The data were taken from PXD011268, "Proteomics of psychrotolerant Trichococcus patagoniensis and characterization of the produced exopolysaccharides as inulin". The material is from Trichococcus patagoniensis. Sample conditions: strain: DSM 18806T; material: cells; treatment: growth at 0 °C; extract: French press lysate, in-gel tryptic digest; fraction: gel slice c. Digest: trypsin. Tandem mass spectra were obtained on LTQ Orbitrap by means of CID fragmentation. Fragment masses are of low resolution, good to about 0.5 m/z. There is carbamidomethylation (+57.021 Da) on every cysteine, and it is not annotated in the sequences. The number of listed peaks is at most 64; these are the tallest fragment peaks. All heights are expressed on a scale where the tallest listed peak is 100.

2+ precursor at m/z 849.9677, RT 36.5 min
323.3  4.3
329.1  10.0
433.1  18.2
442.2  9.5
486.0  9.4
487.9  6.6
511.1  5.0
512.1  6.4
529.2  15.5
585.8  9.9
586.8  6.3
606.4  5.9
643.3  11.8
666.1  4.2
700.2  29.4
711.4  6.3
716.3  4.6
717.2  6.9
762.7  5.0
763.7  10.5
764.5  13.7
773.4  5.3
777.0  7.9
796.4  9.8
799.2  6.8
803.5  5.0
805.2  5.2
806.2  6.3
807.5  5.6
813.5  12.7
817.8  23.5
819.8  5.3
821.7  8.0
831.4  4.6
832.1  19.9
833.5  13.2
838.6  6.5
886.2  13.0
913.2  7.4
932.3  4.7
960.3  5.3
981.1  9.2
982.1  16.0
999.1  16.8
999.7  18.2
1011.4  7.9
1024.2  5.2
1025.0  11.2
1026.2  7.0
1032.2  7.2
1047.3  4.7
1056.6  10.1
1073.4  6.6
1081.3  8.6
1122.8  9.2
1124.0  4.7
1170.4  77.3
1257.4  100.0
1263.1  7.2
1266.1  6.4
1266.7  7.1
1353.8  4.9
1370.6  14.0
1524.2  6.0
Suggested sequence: TNLISPM[Oxidation]IIGPIGNSR (0.99)
Modified residues: oxidation on M7; Theoretical neutral mass: 1697.9134 Da; Precursor mass error: +4.4 ppm; Explained intensity: 53%; Backbone bonds with an ion: 9 of 15; From protein: D-aspartate ligase (C8U37_101106, A0A2T5IR18); Location: 36-51; Organism: Trichococcus patagoniensis; Neutral mass: 1697.921 Da; Order not shown by the fragments: T1-L3, P11-I12, G13-R16
Fragment ions: y12 1257.4, y11 1170.4, y7 700.2, b9 999.7, y4 433.1, b5 529.2, y13 1370.6, b8 886.2, y8 813.5, y6 643.3, b10 1056.6, b3 329.1, y11++ 585.8, y8-NH3 796.4, b4 442.2, b12 1266.7, y10 1073.4, b5-NH3 512.1, b7 773.4, b5-H2O 511.1